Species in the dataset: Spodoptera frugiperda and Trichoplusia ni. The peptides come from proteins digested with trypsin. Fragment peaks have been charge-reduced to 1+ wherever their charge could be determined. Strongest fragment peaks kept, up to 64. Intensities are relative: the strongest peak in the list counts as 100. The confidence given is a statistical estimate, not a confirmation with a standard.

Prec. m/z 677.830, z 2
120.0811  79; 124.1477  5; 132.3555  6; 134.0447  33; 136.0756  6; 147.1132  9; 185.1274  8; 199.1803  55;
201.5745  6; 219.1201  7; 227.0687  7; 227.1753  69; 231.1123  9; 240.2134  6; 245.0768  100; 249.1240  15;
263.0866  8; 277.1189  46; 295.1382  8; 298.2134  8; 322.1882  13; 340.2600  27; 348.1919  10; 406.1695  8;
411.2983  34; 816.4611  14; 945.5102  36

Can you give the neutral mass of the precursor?
It is 1353.645 Da, since (m/z − 1.00728) × 2 gives that value.

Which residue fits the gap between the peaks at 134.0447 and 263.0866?
The residue mass of glutamate (E) is 129.0426, which matches the gap of 129.0419.

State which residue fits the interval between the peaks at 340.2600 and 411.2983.
The gap is 71.0383, which matches alanine (A), residue mass 71.0371.

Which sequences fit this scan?
LLLAYGGQEFED
Probability correct: 99%

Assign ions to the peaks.
245.0768 is y2-H2O+, 120.0811 is immonium F, 227.1753 is b2+, 199.1803 is a2+, 277.1189 is int. EF, 945.5102 is b9+, 411.2983 is b4+, 134.0447 is y1+, 340.2600 is b3+, 249.1240 is int. EF-CO, 816.4611 is b8+, 348.1919 is int. LAY, 298.2134 is int. LLA, 406.1695 is int. YGGQ, 185.1274 is int. LA, 263.0866 is y2+, 136.0756 is immonium Y

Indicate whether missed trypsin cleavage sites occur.
None were missed.

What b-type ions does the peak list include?
b2, b3, b4, b8 and b9.

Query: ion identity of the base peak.
At m/z 245.0768: y2-H2O+, corresponding to the last 2 residues (ED), charge 1+ after loss of water.

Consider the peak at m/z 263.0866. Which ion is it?
The identity of the m/z 263.0866 peak is y2+: the last 2 residues (ED), charge 1+.